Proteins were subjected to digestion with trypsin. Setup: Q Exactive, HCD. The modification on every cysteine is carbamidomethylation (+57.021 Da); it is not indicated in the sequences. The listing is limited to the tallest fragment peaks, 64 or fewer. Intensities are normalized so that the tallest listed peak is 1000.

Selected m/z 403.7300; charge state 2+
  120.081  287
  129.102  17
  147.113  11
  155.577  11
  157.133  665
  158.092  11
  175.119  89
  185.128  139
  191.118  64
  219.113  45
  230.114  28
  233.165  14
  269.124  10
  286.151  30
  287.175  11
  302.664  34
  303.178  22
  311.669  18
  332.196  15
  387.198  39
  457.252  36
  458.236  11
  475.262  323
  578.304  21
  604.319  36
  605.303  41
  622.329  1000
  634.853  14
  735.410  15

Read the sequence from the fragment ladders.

The precursor at m/z 403.7300 with charge 2+ has a neutral mass of 805.445 Da.

y-ion ladder, read starting at the C-terminus, from H2O plus a proton (19.018):
y1 175.119: +156.101 = R
y2 303.178: +128.059 = Q
y4 475.262: +172.084 = possibly A + T
y5 622.329: +147.067 = F
y6 735.410: +113.081 = L/I
From the last y ion to the intact peptide (MH+): 71.04 = A

b ladder, starting at 1.007 for a proton, read from the N-terminus:
b2 185.128: +184.121 = possibly A + L/I
b3 332.196: +147.068 = F

These singly charged ions give only part of the sequence: ALF[gap 172.084]QR. Leu and Ile weigh the same, so both are written L.

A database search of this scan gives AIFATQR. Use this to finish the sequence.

AT weighs 172.085, for the gap of 172.084.
The peptide's calculated mass is 805.445 Da.

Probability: 0.95
Identified fragments:
y1 +R 175.119
y2 +Q 303.178
y4 +AT 475.262
y5 +F 622.329
y5^2 311.669
y6 +I 735.410
b2 +AI 185.128
b3 +F 332.196
y1-NH3 158.092
y2-NH3 286.151
y3-NH3 387.198
y4-H2O 457.252
y4-NH3 458.236
y5-H2O 604.319
y5-NH3 605.303
y5-H2O^2 302.664
a2 157.133
internal FA-CO 191.118
internal FA 219.113
internal TQ 230.114
immonium F 120.081